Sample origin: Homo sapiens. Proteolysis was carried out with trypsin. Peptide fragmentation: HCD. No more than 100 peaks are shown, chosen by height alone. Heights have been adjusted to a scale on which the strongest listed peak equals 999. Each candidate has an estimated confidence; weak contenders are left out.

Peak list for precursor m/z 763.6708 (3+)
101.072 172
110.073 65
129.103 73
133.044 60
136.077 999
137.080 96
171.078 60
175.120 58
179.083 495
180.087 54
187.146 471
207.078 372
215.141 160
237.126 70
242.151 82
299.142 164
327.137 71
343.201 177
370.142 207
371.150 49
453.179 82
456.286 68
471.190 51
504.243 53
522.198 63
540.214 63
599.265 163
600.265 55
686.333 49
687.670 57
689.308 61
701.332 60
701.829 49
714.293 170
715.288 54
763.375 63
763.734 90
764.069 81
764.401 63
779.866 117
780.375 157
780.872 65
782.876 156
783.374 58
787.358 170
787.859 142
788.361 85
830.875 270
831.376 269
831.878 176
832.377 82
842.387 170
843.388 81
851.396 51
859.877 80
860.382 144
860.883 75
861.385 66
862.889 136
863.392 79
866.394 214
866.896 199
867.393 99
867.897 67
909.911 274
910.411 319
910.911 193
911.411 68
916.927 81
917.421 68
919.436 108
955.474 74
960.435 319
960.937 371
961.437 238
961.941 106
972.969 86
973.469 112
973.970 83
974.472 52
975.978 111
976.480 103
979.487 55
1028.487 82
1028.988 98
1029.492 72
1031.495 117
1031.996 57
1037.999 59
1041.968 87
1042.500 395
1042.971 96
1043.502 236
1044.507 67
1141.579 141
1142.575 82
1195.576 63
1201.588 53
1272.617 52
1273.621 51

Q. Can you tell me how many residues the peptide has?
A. It has 19 residues.

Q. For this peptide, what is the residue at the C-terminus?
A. Arginine (R)

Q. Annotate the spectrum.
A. 133.044 = immonium C(cam); 136.077 = immonium Y; 137.080 = immonium Y M+1; 175.120 = y1; 179.083 = a1; 180.087 = a1 M+1; 207.078 = b1; 370.142 = b2; 371.150 = b2 M+1; 453.179 = b3-H2O; 471.190 = b3; 540.214 = b4-H2O; 599.265 = y4; 600.265 = y4 M+1; 701.332 = y11++; 701.829 = y11++ M+1; 714.293 = y5; 787.358 = y13++; 787.859 = y13++ M+1; 788.361 = y13++ M+2; 830.875 = y14++; 831.376 = y14++ M+1; 831.878 = y14++ M+2; 832.377 = y14++ M+3; 842.387 = y6; 843.388 = y6 M+1; 866.394 = y15++; 866.896 = y15++ M+1; 867.393 = y15++ M+2; 867.897 = y15++ M+3; 909.911 = y16++; 910.411 = y16++ M+1; 910.911 = y16++ M+2; 911.411 = y16++ M+3; 955.474 = y7; 960.435 = y17++; 960.937 = y17++ M+1; 961.437 = y17++ M+2; 961.941 = y17++ M+3; 1041.968 = y18++; 1042.500 = y8; 1043.502 = y8 M+1; 1044.507 = y8 M+2; 1141.579 = y9; 1142.575 = y9 M+1; 1272.617 = y10; 1273.621 = y10 M+1

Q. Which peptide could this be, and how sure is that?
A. [Carbamyl]-YYTSASGDEMVSLKDYC[Carbamidomethyl]TR
Confidence: firm
Another precursor seems to contribute: TLQLLC[Carbamidomethyl]PEHSEGAAYLEEAR [z=3] - 215.141 = b2; 343.201 = b3; 456.286 = b4; 504.243 = y4; 979.487 = y9; 1195.576 = y11